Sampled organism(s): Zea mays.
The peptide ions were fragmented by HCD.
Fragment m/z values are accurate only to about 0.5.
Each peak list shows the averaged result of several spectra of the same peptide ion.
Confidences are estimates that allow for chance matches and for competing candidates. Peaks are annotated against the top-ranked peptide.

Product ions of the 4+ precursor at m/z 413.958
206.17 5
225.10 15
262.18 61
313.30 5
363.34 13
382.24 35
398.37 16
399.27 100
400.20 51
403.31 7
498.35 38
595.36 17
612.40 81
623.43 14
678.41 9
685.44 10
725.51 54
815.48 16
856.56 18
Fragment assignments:
- 262.18: y2 +SR
- 399.27: y3 +H
- 498.35: y4 +V
- 612.40: y5 +N
- 725.51: y6 +L
- 363.34: y6++
- 856.56: y7 +M
- 398.37: b3 +IHF
- 382.24: y3-NH3
- 595.36: y5-NH3
Rank 1: IHFHDFMLNVHSR
Est. probability: 99%
Molecular formula: C75H109N23O18S
Calculated mass: 1651.8042 Da
Cleavages seen: 7 of 12
Order not shown by the fragments: I1-F3, H4-F6, S12-R13